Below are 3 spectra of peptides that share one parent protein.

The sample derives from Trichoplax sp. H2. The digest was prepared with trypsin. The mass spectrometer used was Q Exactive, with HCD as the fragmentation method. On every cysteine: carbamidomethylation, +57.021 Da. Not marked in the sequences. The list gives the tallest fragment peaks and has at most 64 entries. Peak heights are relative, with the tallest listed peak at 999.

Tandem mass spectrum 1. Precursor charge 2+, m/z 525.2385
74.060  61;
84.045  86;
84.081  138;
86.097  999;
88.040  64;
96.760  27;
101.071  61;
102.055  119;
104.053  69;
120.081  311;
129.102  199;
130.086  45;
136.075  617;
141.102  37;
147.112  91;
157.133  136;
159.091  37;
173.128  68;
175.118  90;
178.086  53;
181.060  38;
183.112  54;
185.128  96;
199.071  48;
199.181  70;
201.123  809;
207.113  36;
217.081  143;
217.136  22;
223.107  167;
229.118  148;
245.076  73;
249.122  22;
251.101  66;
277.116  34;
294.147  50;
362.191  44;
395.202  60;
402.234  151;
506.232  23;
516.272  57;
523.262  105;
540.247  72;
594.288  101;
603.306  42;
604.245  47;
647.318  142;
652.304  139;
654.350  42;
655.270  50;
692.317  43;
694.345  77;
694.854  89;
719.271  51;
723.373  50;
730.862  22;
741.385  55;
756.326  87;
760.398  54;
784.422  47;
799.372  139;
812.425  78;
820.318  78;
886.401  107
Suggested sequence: YSFEQYGR
Confidence in the match: 99%
Assignments: 84.045 = immonium E-H2O, 101.071 = immonium Q, 102.055 = immonium E, 120.081 = immonium F, 136.075 = immonium Y, 175.118 = y1+, 223.107 = a2+, 251.101 = b2+, 395.202 = y3+, 506.232 = y4-NH3+, 523.262 = y4+, 652.304 = y5+, 655.270 = b5+, 799.372 = y6+, 886.401 = y7+
Further peaks fit a co-eluting peptide: RPISAESAIMNPASK, 3+, precursor 524.61. Ions: 147.112 = y1+, 402.234 = y4+, 647.318 = y6+, 654.350 = b6+, 741.385 = b7+, 760.398 = y7+, 812.425 = b8+

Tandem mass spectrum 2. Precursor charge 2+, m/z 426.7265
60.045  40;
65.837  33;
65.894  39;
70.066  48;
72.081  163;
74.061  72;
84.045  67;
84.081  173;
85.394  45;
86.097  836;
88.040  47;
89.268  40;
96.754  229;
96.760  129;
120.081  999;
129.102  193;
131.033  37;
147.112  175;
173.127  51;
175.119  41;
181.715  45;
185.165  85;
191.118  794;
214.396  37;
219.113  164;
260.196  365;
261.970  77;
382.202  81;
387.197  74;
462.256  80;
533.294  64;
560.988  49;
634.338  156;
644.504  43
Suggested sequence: AFTASDLK
Confidence in the match: 99%
Assignments: 60.045 = immonium S, 74.061 = immonium T, 84.081 = immonium K-NH3, 86.097 = immonium L/I, 88.040 = immonium D, 120.081 = immonium F, 129.102 = y1-H2O+, 147.112 = y1+, 191.118 = a2+, 219.113 = b2+, 260.196 = y2+, 382.202 = y7-H2O++, 462.256 = y4+, 533.294 = y5+, 634.338 = y6+

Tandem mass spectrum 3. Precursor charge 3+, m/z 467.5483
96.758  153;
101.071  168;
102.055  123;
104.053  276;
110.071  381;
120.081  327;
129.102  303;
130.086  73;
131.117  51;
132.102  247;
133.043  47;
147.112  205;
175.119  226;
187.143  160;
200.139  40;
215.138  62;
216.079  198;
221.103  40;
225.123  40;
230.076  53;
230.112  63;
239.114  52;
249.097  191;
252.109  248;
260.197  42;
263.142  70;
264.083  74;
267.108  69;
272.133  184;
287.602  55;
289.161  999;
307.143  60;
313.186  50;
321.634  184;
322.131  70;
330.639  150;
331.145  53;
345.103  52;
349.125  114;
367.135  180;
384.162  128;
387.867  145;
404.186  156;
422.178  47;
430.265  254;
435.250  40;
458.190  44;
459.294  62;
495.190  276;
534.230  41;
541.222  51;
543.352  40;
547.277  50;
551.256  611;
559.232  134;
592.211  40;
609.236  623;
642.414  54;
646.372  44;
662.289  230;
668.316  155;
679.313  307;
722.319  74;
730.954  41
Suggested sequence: HNDQNLQFDNR
Confidence in the match: 99%
Assignments: 101.071 = immonium Q, 110.071 = immonium H, 120.081 = immonium F, 175.119 = y1+, 230.076 = ND internal, 252.109 = b2+, 272.133 = y2-NH3+, 289.161 = y2+, 349.125 = b3-H2O+, 367.135 = b3+, 404.186 = y3+, 495.190 = b4+, 534.230 = y4-NH3+, 551.256 = y4+, 592.211 = b5-NH3+, 609.236 = b5+, 662.289 = y5-NH3+, 679.313 = y5+, 722.319 = b6+

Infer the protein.
Uncharacterized protein (TRIADDRAFT_62006, B3SCK6, Trichoplax adhaerens).

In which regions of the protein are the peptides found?
HNDQNLQFDNR (102-112), YSFEQYGR (315-322), AFTASDLK (1094-1101).

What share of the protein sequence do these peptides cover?
Together they cover 27 out of 1318 residues (2%).